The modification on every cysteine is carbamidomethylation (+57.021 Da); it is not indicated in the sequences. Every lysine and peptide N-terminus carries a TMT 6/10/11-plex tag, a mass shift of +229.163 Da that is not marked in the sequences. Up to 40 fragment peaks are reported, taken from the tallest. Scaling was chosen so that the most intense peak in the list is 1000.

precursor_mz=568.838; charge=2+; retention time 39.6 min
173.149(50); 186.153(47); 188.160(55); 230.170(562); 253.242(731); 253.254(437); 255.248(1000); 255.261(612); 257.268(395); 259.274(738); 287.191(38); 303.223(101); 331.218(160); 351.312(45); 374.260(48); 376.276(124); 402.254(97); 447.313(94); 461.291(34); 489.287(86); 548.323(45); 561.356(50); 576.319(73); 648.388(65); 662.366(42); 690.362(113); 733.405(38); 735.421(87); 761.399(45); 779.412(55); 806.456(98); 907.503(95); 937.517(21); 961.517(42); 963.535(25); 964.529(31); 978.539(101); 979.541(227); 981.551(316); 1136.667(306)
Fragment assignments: intact tag 230.170, a(1) 303.223, b(1) 331.218, a(2) 374.260, y(1) 376.276, b(2) 402.254, y(2) 447.313, a(3) 461.291, b(3) 489.287, a(4) 548.323, y(3) 561.356, b(4) 576.319, y(4) 648.388, a(5) 662.366, b(5) 690.362, a(6) 733.405, y(5) 735.421, b(6) 761.399, y(6) 806.456, parent 1136.667
Matches:
- TASSNAK, 99%
Formula: C42[13C]8H87N11[15N]2O16
Monoisotopic mass: 1135.6603 Da
Explained intensity: 31%
Cleavages seen: 6 of 6
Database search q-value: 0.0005
Precursor neutral mass: 1135.661 Da

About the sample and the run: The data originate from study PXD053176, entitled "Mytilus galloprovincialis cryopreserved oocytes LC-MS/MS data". Sample species: Mytilus galloprovincialis. Conditions of this sample: material: oocytes; multiplexed conditions: seawater control, DMSO 1.5 M, ethylene glycol 1.5 M, each cryoprotectant with flash freezing or monitored slow freezing; fraction: 4. The protease used was trypsin. Instrument | LTQ Orbitrap Elite.